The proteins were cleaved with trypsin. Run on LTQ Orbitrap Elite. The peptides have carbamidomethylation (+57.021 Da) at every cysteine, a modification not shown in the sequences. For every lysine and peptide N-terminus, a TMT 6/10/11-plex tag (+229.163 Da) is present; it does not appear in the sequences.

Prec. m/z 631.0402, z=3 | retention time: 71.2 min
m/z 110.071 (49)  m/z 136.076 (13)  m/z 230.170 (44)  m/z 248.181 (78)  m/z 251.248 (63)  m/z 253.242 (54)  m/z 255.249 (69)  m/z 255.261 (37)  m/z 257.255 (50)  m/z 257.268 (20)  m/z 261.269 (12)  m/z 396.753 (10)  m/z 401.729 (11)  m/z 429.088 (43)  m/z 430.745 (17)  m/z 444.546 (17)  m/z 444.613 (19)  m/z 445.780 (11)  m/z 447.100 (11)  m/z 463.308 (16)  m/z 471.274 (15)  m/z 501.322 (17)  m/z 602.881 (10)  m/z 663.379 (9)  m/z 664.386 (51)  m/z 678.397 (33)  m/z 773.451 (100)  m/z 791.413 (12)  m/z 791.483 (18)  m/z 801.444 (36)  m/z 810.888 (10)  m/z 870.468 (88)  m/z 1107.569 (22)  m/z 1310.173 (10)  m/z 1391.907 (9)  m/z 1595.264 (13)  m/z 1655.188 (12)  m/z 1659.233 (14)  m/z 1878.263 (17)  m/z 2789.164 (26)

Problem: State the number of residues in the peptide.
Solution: The peptide is 13 residues long.

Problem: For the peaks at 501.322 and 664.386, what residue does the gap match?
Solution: The residue mass of tyrosine (Y) is 163.063, which matches the gap of 163.064.

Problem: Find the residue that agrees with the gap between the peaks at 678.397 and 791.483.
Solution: The match is leucine or isoleucine (L/I): gap 113.086, residue mass 113.084.

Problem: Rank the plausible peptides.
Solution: {"ASIYHSVIINTSK": "99%"}

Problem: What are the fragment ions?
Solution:
immonium H 110.071
immonium Y 136.076
cleaved tag 230.170
y2 463.308
b3 501.322
b4 664.386
y4 678.397
a5 773.451
y5 791.483
b5 801.444
b6-H2O 870.468